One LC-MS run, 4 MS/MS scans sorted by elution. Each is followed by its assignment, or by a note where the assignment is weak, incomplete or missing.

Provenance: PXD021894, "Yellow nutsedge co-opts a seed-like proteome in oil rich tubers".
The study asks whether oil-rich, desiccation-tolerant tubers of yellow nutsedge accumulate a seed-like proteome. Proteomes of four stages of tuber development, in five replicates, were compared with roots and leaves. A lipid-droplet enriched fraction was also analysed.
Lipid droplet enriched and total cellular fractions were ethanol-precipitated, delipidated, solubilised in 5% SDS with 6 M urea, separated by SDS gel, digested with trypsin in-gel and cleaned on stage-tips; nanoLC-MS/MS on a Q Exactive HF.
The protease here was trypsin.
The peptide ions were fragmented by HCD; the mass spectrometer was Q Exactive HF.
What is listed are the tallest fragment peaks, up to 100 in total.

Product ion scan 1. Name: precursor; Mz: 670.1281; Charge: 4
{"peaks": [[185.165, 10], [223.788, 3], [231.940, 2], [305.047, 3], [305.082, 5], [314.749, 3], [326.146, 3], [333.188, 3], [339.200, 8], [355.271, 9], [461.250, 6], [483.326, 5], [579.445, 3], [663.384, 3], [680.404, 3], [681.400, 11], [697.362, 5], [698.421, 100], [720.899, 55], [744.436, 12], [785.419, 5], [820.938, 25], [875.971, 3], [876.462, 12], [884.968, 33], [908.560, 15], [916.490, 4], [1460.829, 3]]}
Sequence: KLIGATNPLQAEPGTIRGDLAVQTGR via the M+1 peak (90%)
Stretches of unproven order: K1-I3, G4-A5, T6-N7, P8-L9, P13-R17, G18-D19, L20-V22, T24-R26
Explained peaks:
- b7, 698.421
- y14++, 720.899
- y17++, 884.968
- y16++, 820.938
- b9, 908.560
- y7, 744.436
- y17-NH3++, 876.462
- b7-NH3, 681.400
- b3, 355.271
- internal-PLQ, 339.200
- y4, 461.250
- b5, 483.326
- y15++, 785.419
- y9, 916.490
- y3, 333.188
- b7-H2O, 680.404
- y17-H2O++, 875.971

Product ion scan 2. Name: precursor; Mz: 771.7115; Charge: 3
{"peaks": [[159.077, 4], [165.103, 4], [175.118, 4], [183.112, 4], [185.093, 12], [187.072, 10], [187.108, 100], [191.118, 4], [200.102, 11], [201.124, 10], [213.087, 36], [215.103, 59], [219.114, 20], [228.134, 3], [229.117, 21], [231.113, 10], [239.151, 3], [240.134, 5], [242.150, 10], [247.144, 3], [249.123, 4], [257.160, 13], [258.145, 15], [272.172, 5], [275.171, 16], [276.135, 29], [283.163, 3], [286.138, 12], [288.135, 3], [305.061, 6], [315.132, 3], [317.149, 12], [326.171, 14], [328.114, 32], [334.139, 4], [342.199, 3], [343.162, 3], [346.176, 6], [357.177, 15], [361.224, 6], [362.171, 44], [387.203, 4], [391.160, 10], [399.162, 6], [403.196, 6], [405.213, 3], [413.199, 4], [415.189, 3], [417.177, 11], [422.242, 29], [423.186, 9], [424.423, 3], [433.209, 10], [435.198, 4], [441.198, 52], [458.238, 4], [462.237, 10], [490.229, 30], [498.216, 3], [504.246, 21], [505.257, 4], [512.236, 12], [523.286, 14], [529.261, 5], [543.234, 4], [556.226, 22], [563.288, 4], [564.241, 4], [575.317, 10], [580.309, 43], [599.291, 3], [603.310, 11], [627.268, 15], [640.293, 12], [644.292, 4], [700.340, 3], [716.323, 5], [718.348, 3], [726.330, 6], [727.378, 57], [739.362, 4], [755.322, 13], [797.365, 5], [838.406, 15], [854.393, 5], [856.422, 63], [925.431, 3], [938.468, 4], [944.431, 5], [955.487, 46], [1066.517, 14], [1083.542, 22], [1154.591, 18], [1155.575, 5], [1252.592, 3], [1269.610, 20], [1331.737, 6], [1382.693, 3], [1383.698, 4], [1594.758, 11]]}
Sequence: DVFAGIDPDLDAQVEFGTFQK via the M+1 peak (99%)
Stretches of unproven order: D1-V2, P8-D9, Q20-K21
Explained peaks:
- a2, 187.108
- y7, 856.422
- b2, 215.103
- y6, 727.378
- internal-IDPD, 441.198
- y8, 955.487
- b3, 362.171
- y5, 580.309
- internal-DP, 213.087
- internal-DPD, 328.114
- b5, 490.229
- internal-FQ, 276.135
- y3, 422.242
- y9, 1083.542
- internal-QVEF, 504.246
- internal-ID, 229.117
- internal-FA, 219.114
- y11, 1269.610
- y10, 1154.591
- y2, 275.171
- y2-NH3, 258.145
- y7-H2O, 838.406
- internal-QVE, 357.177
- internal-IDP, 326.171
- y9-NH3, 1066.517
- y4, 523.286
- y2-H2O, 257.160
- internal-PDLDAQ, 640.293
- internal-PDLDA, 512.236
- internal-DP-CO, 185.093
- internal-GID, 286.138
- b6, 603.310
- y14, 1594.758
- internal-AQ, 200.102
- b4, 433.209
- internal-TF-H2O, 231.113
- internal-DA, 187.072
- a6, 575.317
- internal-AGI, 242.150
- a5, 462.237
- internal-ID-CO, 201.124
- y8-NH3, 938.468
- internal-TF, 249.123
- internal-EFG, 334.139
- internal-GT, 159.077
- y5-NH3, 563.288
- internal-FA-CO, 191.118
- y12 iso1, 1383.698
- b7, 718.348
- internal-VF, 247.144
- y11-NH3, 1252.592
- y12, 1382.693
- internal-QV, 228.134
- internal-DAQ, 315.132
- y3-NH3, 405.213

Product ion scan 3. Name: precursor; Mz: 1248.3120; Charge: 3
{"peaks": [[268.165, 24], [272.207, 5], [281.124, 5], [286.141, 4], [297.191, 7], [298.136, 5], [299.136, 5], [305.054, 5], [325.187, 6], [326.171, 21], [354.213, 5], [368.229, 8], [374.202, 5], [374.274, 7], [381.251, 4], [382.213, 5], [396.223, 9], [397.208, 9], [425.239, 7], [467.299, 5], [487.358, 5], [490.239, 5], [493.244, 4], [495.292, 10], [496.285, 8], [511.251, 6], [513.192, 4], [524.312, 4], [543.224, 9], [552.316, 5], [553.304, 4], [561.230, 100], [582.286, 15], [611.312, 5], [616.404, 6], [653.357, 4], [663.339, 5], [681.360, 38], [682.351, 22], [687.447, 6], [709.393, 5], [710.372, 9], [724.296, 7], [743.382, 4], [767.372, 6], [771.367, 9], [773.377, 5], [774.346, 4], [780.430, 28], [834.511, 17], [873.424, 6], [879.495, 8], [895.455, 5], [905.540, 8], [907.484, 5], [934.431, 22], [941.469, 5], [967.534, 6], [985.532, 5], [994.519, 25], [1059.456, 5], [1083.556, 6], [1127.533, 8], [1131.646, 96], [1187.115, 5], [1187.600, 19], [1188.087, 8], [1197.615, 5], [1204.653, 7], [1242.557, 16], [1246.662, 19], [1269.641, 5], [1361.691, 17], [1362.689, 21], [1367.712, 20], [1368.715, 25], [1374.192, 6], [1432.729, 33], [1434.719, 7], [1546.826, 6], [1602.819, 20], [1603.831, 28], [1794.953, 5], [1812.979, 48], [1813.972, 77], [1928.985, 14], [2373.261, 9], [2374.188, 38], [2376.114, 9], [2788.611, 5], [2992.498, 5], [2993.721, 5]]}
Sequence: VAGGPLGEVVDPLYPGGSFDPLGLADDPEAFAELKVK via the M+3 peak (99%)
Stretches of unproven order: V1-P5, P12-L13, P15-D20, P21-L22, G23-L24, P28-E29, K35-K37
Explained peaks:
- internal-PGGSFD, 561.230
- y10, 1131.646
- y17 iso1, 1813.972
- y17, 1812.979
- b8, 681.360
- y13, 1432.729
- b9, 780.430
- y15 iso1, 1603.831
- b11, 994.519
- b14 iso1, 1368.715
- internal-GPL, 268.165
- internal-DPL, 326.171
- y12 iso1, 1362.689
- y15, 1602.819
- b14, 1367.712
- y11, 1246.662
- y7, 834.511
- y12, 1361.691
- b6, 495.292
- internal-PLGE, 397.208
- y8, 905.540
- b10, 879.495
- y3, 374.274
- internal-VDPL, 425.239
- b13, 1204.653
- y5, 616.404
- y6, 687.447
- internal-GGPL, 325.187
- y4, 487.358
- y17-H2O, 1794.953
- a6, 467.299
- internal-PGGS, 299.136
- b5, 382.213
- a5, 354.213
- y23++, 1187.115
- b7, 552.316
- b8-H2O, 663.339
- internal-PLGL, 381.251
- a8, 653.357
- internal-GEV, 286.141

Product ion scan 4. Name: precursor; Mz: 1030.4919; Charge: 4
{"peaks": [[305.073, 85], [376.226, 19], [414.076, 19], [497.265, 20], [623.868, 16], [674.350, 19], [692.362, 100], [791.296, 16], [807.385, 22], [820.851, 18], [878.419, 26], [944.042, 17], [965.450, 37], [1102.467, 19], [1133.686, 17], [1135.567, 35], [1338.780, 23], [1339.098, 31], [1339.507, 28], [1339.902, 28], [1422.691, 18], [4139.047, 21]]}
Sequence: VLYLGPLSGEPPSYLTGEFPGDYGWDTAGLSADPETFAK via the M+1 peak (60%)
Explained peaks:
- y6, 692.362
- y9, 965.450
- y11, 1135.567
- y8, 878.419
- y7, 807.385
- y6-H2O, 674.350
- b3, 376.226
- y14, 1422.691